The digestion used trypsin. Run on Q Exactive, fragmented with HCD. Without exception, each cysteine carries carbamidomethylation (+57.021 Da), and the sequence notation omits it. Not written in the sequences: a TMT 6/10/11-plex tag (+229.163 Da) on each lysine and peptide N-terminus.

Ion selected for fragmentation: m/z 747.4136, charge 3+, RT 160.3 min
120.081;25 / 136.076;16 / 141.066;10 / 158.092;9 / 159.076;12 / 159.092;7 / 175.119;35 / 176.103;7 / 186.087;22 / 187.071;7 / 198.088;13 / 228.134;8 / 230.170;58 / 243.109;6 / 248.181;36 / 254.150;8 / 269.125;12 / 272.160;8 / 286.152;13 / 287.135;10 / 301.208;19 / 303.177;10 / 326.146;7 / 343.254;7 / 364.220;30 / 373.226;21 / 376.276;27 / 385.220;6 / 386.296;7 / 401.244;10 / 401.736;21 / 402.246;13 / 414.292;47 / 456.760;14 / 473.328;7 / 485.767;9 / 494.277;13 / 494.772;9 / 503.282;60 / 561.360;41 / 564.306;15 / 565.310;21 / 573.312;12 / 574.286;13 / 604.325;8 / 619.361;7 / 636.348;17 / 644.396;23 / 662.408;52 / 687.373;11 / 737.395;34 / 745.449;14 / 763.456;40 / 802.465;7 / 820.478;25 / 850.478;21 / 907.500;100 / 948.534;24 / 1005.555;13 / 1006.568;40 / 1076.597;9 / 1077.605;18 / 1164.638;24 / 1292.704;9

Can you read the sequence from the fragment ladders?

With m/z 747.4136 and charge 3+, the precursor has a neutral mass of 2239.219 Da.

Start at 19.018 (water plus a proton) and follow the y series from the C-terminus:
y1 175.119: +156.101 = R
y2 303.177: +128.058 = Q
y3 402.246: +99.069 = V
y4 565.310: +163.064 = Y
y5 636.348: +71.038 = A
y6 737.395: +101.047 = T
y7 850.478: +113.083 = L/I
y8 907.500: +57.022 = G
y9 1006.568: +99.068 = V
y10 1077.605: +71.037 = A
y11 1164.638: +87.033 = S
y? 1292.704: +128.066 = a gap that could be Q, or A + G
Mass difference, last y ion to MH+: 947.52 = a stretch of undetermined residues

Here is the b series, read from the N-terminus and starting from a proton (1.007):
b1 301.208: +300.201 = A with the terminal +229.16
b2 414.292: +113.084 = L/I
b3 561.360: +147.068 = F
b4 662.408: +101.048 = T
b5 763.456: +101.048 = T
b6 820.478: +57.022 = G
b7 948.534: +128.056 = Q
b8 1005.555: +57.021 = G
b9 1076.597: +71.042 = A

Assigned peptide AIFTTGQGASAVGLTAYVQR, theoretical mass 2239.216 Da. Telling L from I takes more than these masses.

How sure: confident
Peak assignments: 907.50 -> y8; 230.17 -> intact tag; 662.41 -> b4; 414.29 -> b2; 561.36 -> b3; 1006.57 -> y9; 763.46 -> b5; 175.12 -> y1; 737.40 -> y6; 820.48 -> b6; 120.08 -> immonium F; 1164.64 -> y11; 948.53 -> b7; 644.40 -> b4-H2O; 186.09 -> internal-GQ; 565.31 -> y4; 850.48 -> y7; 301.21 -> b1; 1077.61 -> y10; 636.35 -> y5; 136.08 -> immonium Y; 745.45 -> b5-H2O; 286.15 -> y2-NH3; 1005.56 -> b8; 402.25 -> y3; 159.08 -> internal-TG; 269.13 -> internal-TGQ-H2O; 303.18 -> y2; 141.07 -> internal-TG-H2O; 287.14 -> internal-TGQ; 158.09 -> y1-NH3; 1292.70 -> y13; 1076.60 -> b9; 228.13 -> internal-VQ; 254.15 -> internal-GLT-H2O; 272.16 -> internal-GLT; 386.30 -> a2; 802.47 -> b6-H2O; 243.11 -> internal-GQG; 385.22 -> y3-NH3